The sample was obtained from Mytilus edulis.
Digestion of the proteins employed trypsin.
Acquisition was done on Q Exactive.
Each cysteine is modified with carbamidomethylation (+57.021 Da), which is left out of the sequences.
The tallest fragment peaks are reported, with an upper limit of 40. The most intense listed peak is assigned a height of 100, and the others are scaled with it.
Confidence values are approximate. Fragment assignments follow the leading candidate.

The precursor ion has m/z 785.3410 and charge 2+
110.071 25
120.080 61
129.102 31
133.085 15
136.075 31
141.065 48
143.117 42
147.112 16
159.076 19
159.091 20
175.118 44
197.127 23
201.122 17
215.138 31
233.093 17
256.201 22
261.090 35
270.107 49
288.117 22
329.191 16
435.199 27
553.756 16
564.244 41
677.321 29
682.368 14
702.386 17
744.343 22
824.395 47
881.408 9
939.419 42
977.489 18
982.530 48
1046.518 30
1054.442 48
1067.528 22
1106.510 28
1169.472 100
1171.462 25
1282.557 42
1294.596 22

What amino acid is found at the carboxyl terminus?
Arginine, written R.

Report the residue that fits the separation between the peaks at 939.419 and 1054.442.
The gap amounts to 115.023; the matching residue is aspartate (D) at residue mass 115.027.

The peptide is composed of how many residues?
13 amino acid residues.

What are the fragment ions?
175.118 is y1, 435.199 is y3, 564.244 is y4, 677.321 is y5, 824.395 is y6, 939.419 is y7, 1054.442 is y8, 1169.472 is y9, 1282.557 is y10, 159.076 is b2, 288.117 is b3, 141.065 is b2-H2O, 270.107 is b3-H2O, 233.093 is internal-EM-CO, 261.090 is internal-EM, 120.080 is immonium F

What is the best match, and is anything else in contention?
GTELDDDFIEMER [secure, 99%]

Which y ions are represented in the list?
y1, y3, y4, y5, y6, y7, y8, y9 and y10.